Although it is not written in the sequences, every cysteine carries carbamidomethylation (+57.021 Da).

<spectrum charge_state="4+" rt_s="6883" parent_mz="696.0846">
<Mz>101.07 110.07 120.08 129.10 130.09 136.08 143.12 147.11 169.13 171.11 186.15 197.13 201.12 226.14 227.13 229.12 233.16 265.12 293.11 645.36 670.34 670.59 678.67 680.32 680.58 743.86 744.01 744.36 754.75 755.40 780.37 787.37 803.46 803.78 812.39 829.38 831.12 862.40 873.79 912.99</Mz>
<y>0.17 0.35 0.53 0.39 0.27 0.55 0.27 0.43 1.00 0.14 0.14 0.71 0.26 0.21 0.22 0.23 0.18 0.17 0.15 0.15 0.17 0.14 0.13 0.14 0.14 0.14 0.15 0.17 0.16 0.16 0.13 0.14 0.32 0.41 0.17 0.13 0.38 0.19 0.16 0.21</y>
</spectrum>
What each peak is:
m/z 101.07: imm Q
m/z 110.07: imm H
m/z 120.08: imm F
m/z 129.10: y1-18
m/z 130.09: y1-17
m/z 136.08: imm Y
m/z 147.11: y1
m/z 169.13: a2
m/z 197.13: b2
m/z 201.12: internal-VE-28
m/z 229.12: internal-VE
m/z 670.34: y10^2
m/z 743.86: y11^2
m/z 744.36: b18^3
m/z 787.37: b19^3
m/z 812.39: y12^2
m/z 829.38: y19^3
m/z 862.40: y20^3
Interpretation: PVVEETM[Oxidation]QDIHFHYGRFQEFQK
Reliability: probable, 90%
Modifications: oxidation on M7
Formula: C126H181N33O37S
Mass error: +2.7 ppm
Matched intensity: 58%
Residues whose order the peaks leave open: P1-V2, E4-I10, H13-Q18, F20-Q21

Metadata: Sample organism: Homo sapiens. Sample details: method: Q Exactive, LC-MS/MS. enzyme=trypsin. The experiment used HCD for fragmentation.